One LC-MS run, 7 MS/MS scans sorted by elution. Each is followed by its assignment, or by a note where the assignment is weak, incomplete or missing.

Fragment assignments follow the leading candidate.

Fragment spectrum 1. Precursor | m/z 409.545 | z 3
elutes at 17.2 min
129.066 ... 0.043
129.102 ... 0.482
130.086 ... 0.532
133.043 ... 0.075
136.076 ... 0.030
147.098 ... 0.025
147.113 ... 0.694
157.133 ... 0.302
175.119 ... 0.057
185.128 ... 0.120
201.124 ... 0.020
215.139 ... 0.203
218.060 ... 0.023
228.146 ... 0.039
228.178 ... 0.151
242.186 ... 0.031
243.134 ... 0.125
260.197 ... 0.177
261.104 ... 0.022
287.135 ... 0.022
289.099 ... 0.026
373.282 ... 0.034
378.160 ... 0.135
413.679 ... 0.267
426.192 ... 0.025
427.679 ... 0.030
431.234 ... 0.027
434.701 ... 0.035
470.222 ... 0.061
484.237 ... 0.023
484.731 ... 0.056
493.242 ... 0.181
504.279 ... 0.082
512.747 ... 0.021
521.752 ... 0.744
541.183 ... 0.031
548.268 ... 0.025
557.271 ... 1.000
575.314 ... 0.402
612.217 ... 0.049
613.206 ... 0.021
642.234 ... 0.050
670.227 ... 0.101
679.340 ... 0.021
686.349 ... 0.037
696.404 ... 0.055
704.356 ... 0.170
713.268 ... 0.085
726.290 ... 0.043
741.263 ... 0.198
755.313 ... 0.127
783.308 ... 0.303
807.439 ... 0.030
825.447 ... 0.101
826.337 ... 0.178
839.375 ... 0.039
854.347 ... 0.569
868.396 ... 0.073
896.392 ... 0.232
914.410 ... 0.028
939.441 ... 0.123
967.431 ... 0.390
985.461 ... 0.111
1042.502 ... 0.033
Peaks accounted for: 129.066 int AG, 129.102 y1-H2O, 130.086 y1-NH3, 133.043 C(cam) immonium, 147.113 y1, 157.133 a2, 185.128 b2, 215.139 int EL-CO, 218.060 int GC[Carbamidomethyl], 242.186 y2-H2O, 243.134 int EL, 260.197 y2, 289.099 int AGC[Carbamidomethyl], 373.282 y3, 427.679 b7++, 484.237 y7-H2O++, 484.731 y7-NH3++, 493.242 y7++, 512.747 y8-H2O++, 521.752 y8++, 541.183 int GC[Carbamidomethyl]EH[Carbamidomethyl], 548.268 y9-H2O++, 557.271 y9++, 613.206 int C[Carbamidomethyl]EH[Carbamidomethyl]E, 696.404 y5, 807.439 y6-H2O, 825.447 y6, 854.347 b7, 939.441 a8, 967.431 b8, 1042.502 y8
Interpretation: IAGC[Carbamidomethyl]EH[Carbamidomethyl]ELLK [55%] or IAGC[Carbamidomethyl]EHE[Carbamidomethyl]LLK [20%] or other [25%]
These differ only in where the modification sits.

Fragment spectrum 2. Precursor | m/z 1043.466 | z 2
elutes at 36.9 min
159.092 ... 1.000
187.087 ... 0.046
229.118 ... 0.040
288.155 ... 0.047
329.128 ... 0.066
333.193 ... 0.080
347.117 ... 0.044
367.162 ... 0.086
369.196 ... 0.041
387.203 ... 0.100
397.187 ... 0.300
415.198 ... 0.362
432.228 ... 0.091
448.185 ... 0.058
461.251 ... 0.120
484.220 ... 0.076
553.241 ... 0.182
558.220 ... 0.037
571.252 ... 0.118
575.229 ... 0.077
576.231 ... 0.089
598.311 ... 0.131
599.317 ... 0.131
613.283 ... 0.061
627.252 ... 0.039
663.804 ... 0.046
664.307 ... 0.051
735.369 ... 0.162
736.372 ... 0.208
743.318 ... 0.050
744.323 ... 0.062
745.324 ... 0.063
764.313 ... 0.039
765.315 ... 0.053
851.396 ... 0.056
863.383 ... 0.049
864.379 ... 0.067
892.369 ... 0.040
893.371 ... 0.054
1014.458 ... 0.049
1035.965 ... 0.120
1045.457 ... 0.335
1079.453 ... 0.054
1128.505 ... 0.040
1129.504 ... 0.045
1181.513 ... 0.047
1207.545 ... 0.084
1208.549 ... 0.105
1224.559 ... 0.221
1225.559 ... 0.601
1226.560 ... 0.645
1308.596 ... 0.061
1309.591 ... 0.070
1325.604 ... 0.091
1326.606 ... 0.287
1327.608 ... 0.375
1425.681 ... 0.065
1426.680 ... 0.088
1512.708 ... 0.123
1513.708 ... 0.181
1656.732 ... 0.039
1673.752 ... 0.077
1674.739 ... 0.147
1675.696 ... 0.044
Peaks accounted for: 159.092 W immonium, 229.118 b2, 288.155 int SVT, 333.193 y2, 387.203 a3, 397.187 b3-H2O, 415.198 b3, 448.185 int C[Carbamidomethyl]SVT, 461.251 y4, 575.229 b4, 598.311 y5, 627.252 int PNYDH, 735.369 y6, 743.318 b6-H2O, 764.313 int PNYDHH, 1224.559 y10, 1325.604 y11
Interpretation: [Formyl]-ISWC[Carbamidomethyl]SVTPNYDHHGAWK [85%] or other [15%]
Formula: C94H128N26O27S

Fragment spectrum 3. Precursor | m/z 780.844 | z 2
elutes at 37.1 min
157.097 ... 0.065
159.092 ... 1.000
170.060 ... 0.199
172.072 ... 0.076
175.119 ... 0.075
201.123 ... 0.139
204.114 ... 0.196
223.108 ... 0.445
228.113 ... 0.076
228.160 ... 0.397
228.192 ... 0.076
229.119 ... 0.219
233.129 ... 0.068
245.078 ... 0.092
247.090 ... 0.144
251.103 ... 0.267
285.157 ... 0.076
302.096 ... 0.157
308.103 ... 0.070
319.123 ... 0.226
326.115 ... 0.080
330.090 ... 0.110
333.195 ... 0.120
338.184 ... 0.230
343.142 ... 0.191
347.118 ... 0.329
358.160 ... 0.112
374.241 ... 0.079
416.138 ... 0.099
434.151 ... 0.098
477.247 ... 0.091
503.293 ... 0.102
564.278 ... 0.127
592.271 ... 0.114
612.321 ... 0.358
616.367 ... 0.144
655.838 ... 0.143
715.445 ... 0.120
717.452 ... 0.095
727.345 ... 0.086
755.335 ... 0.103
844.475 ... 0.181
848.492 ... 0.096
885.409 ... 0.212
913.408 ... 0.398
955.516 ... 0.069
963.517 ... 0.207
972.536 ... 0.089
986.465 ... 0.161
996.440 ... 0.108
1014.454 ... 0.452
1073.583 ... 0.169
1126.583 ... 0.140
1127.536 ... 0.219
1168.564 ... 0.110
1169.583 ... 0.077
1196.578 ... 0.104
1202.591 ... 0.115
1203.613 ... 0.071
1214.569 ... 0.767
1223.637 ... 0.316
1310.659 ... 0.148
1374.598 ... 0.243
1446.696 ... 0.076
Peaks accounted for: 159.092 W immonium, 319.123 a2, 333.195 y2, 347.118 b2, 416.138 b3-H2O, 434.151 b3, 477.247 y4, 564.278 y5, 727.345 y6, 913.408 y8, 996.440 y9-H2O, 1014.454 y9, 1127.536 y10, 1214.569 y11, 1374.598 y12
Interpretation: WC[Carbamidomethyl]SLTGT[Formyl]YSGSWK [50%] or WC[Carbamidomethyl]SLTGTYS[Formyl]GSWK [25%] or WC[Carbamidomethyl]SLT[Formyl]GTYSGSWK [15%] or other [10%]
These differ only in where the modification sits.

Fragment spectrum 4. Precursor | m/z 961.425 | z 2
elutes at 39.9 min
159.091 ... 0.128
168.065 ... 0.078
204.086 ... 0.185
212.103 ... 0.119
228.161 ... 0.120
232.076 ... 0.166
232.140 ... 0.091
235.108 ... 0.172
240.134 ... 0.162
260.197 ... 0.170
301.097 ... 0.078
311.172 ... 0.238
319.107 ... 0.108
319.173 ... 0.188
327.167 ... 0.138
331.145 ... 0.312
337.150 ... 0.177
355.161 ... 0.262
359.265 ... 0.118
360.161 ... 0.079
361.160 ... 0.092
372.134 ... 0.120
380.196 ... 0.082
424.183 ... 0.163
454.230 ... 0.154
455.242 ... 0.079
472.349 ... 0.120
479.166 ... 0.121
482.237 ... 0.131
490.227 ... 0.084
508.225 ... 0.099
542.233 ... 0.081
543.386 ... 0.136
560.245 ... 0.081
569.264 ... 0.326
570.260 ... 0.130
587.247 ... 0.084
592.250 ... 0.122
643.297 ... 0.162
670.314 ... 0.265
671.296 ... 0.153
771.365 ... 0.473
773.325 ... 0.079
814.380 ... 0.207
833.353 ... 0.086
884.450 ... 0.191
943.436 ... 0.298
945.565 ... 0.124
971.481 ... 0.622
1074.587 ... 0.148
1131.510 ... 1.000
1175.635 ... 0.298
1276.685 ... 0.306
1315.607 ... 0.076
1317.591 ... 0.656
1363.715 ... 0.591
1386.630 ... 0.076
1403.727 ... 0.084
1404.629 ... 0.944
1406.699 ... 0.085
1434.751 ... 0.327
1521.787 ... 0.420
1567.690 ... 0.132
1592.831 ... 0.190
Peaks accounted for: 159.091 W immonium, 232.140 y2, 319.173 y3, 327.167 a4, 337.150 b4-H2O, 355.161 b4, 482.237 y4, 569.264 y5, 587.247 b6-H2O, 670.314 y6, 771.365 y7, 773.325 b7-H2O, 884.450 y8, 971.481 y9, 1131.510 y10, 1317.591 y11, 1404.629 y12, 1567.690 y13
Interpretation: D[Dehydrated]GSLYSWC[Carbamidomethyl]SLTTSYSGR [55%] or DGS[Dehydrated]LYSWC[Carbamidomethyl]SLTTSYSGR [30%] or other [15%]
These differ only in where the modification sits.

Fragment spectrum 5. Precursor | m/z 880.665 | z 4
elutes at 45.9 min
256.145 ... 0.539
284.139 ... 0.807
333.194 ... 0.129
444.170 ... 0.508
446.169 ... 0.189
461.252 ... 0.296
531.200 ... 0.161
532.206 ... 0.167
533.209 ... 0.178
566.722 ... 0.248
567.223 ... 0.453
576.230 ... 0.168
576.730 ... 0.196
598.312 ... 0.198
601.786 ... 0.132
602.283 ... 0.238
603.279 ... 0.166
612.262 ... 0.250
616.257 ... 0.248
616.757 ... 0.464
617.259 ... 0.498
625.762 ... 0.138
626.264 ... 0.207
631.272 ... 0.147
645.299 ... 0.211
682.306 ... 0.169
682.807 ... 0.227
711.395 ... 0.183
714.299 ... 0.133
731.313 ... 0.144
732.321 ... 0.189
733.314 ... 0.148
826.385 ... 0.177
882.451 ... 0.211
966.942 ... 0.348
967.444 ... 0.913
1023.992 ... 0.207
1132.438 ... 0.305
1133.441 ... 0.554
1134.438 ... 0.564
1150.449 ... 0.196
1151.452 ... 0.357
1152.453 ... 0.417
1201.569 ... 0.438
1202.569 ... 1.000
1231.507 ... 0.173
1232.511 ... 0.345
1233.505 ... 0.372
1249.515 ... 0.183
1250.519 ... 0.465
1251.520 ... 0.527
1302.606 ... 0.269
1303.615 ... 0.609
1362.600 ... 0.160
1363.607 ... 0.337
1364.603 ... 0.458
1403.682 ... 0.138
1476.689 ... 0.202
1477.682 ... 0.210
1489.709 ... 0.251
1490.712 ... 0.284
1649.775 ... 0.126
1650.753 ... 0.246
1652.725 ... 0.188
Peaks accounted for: no assignments
Interpretation: no reliable match

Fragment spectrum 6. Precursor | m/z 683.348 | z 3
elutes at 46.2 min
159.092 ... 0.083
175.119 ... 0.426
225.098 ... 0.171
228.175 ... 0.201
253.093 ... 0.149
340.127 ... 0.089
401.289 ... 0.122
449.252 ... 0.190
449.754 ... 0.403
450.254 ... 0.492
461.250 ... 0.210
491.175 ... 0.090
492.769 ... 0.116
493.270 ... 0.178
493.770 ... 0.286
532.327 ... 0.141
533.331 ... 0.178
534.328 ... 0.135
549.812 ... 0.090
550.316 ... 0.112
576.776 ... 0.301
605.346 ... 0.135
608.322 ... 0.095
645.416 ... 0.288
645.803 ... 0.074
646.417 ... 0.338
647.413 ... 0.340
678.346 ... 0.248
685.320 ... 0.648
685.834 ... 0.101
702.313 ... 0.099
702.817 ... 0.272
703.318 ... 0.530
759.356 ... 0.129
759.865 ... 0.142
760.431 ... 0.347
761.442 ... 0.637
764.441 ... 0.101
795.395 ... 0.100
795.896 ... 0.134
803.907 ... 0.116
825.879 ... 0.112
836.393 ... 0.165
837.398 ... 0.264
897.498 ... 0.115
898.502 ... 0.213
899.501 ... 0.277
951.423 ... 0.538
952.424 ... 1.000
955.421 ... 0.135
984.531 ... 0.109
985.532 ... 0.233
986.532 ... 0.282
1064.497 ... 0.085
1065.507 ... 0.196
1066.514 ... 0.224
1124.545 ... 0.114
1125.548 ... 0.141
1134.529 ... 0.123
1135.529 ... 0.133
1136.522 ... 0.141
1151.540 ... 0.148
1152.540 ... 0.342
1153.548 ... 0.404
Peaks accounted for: 175.119 y1, 340.127 int SHD, 401.289 y3, 449.252 y7++, 461.250 b3, 491.175 int PYDD, 492.769 y8++, 532.327 y4, 645.416 y5, 702.313 b11++, 760.431 y6, 836.393 b6, 897.498 y7, 951.423 b7, 984.531 y8, 1064.497 b8, 1151.540 b9
Interpretation: [Formyl]-YLRPYDDISHDLMLLR [75%] or other [25%]

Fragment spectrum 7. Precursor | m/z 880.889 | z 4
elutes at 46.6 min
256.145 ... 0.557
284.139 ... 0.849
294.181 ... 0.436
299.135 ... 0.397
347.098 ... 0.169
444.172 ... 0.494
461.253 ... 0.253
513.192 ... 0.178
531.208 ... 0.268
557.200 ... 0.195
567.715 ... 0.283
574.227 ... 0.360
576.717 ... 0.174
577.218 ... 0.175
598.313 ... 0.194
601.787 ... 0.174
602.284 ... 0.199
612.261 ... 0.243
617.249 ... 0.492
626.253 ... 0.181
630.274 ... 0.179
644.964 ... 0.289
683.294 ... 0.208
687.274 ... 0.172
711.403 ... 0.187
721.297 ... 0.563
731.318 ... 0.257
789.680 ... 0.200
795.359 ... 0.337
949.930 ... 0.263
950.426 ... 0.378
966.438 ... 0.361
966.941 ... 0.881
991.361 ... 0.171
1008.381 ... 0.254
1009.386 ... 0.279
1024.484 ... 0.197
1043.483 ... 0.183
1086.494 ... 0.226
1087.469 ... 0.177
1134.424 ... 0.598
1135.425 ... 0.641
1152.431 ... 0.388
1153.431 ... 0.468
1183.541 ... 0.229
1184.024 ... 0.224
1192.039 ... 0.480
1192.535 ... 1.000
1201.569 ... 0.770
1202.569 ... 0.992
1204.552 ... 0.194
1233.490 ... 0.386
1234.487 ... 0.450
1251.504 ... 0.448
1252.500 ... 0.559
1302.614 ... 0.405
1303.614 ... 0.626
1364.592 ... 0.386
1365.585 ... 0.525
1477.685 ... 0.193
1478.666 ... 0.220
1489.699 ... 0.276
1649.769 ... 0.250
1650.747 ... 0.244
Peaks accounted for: no assignments
Interpretation: not identified

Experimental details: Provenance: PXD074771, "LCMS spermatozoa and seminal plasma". organism=Equus caballus. Experimental condition: material: seminal plasma. The digest was prepared with trypsin. MS instrument: Q Exactive HF | fragmentation: HCD.